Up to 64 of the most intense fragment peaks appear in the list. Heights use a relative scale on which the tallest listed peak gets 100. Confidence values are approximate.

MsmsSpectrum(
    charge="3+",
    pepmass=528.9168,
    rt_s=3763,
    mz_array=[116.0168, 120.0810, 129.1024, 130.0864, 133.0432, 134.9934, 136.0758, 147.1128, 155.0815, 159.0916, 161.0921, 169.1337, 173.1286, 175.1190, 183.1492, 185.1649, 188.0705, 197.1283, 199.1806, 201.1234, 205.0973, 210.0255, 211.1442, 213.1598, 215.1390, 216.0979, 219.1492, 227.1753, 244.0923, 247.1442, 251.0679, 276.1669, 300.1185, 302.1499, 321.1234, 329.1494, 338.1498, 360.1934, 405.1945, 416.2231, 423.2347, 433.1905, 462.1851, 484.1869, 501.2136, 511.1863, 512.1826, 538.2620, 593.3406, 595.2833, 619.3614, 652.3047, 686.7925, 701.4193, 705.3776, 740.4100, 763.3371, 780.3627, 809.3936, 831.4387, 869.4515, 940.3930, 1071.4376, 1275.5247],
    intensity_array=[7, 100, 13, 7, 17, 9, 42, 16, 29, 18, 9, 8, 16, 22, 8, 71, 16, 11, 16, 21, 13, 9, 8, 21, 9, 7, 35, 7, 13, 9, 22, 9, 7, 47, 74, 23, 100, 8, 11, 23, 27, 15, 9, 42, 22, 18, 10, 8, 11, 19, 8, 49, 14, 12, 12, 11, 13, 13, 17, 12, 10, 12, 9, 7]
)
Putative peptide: VIPGFMC[Carbamidomethyl]QGGDFTR, secure, 99%
Mods: carbamidomethylation on C7
Theoretical neutral mass: 1583.7225 Da
Mass error: +3.8 ppm
Intensity explained: 37%
Bonds covered: 11 of 13
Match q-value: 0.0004
Protein match: Peptidyl-prolyl cis-trans isomerase (PLOB_00030013, A0ABN8NWU6)
Protein's organism: Porites lobata
Precursor neutral mass: 1583.729 Da
Assignments: immonium F = 120.0810, immonium C(cam) = 133.0432, y1 = 175.1190, a2 = 185.1649, b2 = 213.1598, y2 = 276.1669, internal-PGF = 302.1499, y3 = 423.2347, internal-PGFM = 433.1905, y8-NH3++ = 462.1851, y4 = 538.2620, y5 = 595.2833, y6 = 652.3047, y12++ = 686.7925, y7-NH3 = 763.3371, y7 = 780.3627, y8 = 940.3930, y9 = 1071.4376, y11 = 1275.5247

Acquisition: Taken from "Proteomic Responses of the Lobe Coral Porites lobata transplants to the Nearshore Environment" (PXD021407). Sample: Porites lobata. Enzyme used for proteolysis: trypsin. Acquisition details: instrument Q Exactive, fragmentation HCD.